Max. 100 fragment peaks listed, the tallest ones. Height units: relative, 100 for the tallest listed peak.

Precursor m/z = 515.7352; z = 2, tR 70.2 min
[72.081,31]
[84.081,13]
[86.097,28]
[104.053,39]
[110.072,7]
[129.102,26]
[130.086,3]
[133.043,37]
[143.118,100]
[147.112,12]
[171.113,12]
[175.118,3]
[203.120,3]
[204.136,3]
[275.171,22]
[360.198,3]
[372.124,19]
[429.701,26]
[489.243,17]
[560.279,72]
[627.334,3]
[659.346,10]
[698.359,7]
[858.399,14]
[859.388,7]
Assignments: y_1 at 175.118; y_3 at 360.198; y_4 at 489.243; y_5 at 560.279; y_6 at 659.346; b_3 at 372.124; imm(V) at 72.081; imm(M) at 104.053
Candidate sequences: {"[Gln->pyro-Glu]-QEMVAENAR": "almost certain"}
Calculated mass: 1029.4549 Da; Precursor error: +0.9 ppm; Share of listed intensity explained: 38%; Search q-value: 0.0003; Protein: Cysteine desulfurase IscS (iscS, Q88PK8); Observed mass: 1029.456 Da; Stretches of unproven order: Q1-M3, N7-A8

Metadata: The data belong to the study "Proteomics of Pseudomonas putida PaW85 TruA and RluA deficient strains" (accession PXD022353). In terms of species, the sample is from Pseudomonas putida KT2440. Digestion of the proteins employed trypsin. Instrument: LTQ Orbitrap XL.